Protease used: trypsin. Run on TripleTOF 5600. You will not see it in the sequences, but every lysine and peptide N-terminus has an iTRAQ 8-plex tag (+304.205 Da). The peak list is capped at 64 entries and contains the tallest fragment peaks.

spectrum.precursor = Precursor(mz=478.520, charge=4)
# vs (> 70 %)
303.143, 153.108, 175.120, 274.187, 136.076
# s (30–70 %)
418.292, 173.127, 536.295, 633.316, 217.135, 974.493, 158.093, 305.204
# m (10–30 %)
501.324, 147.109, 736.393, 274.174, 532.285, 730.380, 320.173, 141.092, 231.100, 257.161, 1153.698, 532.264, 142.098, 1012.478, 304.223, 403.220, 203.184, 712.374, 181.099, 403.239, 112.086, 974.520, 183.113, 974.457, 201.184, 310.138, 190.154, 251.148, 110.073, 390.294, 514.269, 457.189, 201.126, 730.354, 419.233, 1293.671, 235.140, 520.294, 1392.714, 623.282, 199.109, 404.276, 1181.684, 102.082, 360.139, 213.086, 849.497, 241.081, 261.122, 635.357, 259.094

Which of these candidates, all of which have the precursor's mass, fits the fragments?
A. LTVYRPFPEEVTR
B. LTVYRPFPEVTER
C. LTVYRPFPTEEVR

LTVYRPFPTEEVR, labeled C.

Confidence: 99%
Ions assigned: 175.120 = y1+, 274.187 = y2+, 403.239 = y3+, 532.264 = y4+, 633.316 = y5+, 730.380 = y6+, 974.493 = y8+, 1293.671 = y10+, 1392.714 = y11+, 418.292 = b1+, 1181.684 = b7+, 158.093 = y1-NH3+, 257.161 = y2-NH3+, 514.269 = y4-H2O+, 712.374 = y6-H2O+, 501.324 = b2-H2O+, 390.294 = a1+, 1153.698 = a7+, 360.139 = TEE internal, 419.233 = VYR internal, 457.189 = PTEE internal, 520.294 = TVYR internal, 112.086 = imm(R-NH3), 136.076 = imm(Y)